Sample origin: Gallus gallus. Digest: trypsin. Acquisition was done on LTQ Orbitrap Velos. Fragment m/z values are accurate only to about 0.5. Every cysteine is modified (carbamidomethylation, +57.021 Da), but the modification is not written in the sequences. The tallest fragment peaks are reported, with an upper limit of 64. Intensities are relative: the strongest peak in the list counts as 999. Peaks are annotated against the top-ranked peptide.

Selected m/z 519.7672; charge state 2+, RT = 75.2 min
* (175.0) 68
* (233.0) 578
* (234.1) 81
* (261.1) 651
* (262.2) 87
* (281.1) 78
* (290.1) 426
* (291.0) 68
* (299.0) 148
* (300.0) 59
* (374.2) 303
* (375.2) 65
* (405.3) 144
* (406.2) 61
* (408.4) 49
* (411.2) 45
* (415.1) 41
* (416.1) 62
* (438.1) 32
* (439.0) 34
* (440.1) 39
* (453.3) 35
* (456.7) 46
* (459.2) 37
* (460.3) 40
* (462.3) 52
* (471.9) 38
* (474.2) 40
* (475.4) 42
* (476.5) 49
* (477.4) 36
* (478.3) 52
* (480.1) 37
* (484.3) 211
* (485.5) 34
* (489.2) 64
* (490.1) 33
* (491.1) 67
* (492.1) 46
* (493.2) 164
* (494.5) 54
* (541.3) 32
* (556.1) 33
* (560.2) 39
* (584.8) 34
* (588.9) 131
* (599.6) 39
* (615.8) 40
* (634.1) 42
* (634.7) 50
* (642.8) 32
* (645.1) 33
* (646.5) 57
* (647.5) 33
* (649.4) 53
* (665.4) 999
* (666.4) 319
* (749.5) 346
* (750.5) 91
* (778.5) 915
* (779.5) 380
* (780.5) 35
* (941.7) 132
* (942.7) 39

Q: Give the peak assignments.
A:
y1	175.0
y2	290.1
y3	405.3
y5	665.4
y6	778.5
y7	941.7
b2	261.1
b3	374.2
b6	749.5
a2	233.0
b3 M+1	375.2
y5 M+1	666.4
b6 M+1	750.5
y6 M+1	779.5
y7 M+1	942.7

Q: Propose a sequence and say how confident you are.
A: PYIFLDDR
Conf.: 99%